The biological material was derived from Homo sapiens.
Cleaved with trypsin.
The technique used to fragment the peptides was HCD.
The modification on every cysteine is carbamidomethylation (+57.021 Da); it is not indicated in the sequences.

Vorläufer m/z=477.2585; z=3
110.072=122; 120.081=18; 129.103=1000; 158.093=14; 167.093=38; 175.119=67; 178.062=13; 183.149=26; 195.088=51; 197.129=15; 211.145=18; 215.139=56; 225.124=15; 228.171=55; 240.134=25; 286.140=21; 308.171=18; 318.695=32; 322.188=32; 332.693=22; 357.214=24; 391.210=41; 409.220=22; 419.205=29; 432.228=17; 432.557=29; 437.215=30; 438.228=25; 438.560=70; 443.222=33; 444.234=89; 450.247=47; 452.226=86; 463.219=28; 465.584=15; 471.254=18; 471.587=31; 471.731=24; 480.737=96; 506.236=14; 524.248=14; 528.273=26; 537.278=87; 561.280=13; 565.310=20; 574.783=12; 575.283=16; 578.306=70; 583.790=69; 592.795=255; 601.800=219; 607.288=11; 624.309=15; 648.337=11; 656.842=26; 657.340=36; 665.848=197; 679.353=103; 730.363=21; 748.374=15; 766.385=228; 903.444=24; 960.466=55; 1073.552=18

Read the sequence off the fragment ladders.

For precursor m/z 477.2585 and charge 3+: neutral mass 1428.754 Da.

y ladder, read from the C-terminal end, beginning with water plus a proton (19.018):
y1 175.119: +156.101 = R
y2 322.188: +147.069 = F
y3 450.247: +128.059 = Q
y4 578.306: +128.059 = Q
y5 679.353: +101.047 = T
y6 766.385: +87.032 = S
y7 903.444: +137.059 = H
y8 960.466: +57.022 = G
y9 1073.552: +113.086 = L/I
From the end of the y ladder to the whole peptide (MH+): 356.21 = an open gap

b fragments, read from the N-terminus, starting with one proton (1.007):
b2 228.171: +227.164 = a gap (could be K + V, in either order)
b3 357.214: +129.043 = E

So far the sequence reads {227.164}ELGHSTQQFR, with masses in place of the unread parts. Read L as L or I.

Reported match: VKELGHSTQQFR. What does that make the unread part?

VK accounts for the 227.164 gap (calc. 227.163).
Peptide mass: 1428.747 Da (calculated).

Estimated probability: 99%
Annotation: 175.119: y1, 322.188: y2, 450.247: y3, 578.306: y4, 679.353: y5, 766.385: y6, 903.444: y7, 452.226: y7^2+, 960.466: y8, 480.737: y8^2+, 1073.552: y9, 537.278: y9^2+, 601.800: y10^2+, 665.848: y11^2+, 444.234: y11^3+, 228.171: b2, 357.214: b3, 332.693: b6^2+, 158.093: y1-17, 561.280: y4-17, 748.374: y6-18, 443.222: y7-18^2+, 471.731: y8-18^2+, 528.273: y9-18^2+, 592.795: y10-18^2+, 656.842: y11-18^2+, 657.340: y11-17^2+, 211.145: b2-17, 471.254: p-18^3+, 167.093: GH-28 internal, 195.088: GH internal, 308.171: LGH internal, 437.215: ELGH internal, 110.072: H immonium, 120.081: F immonium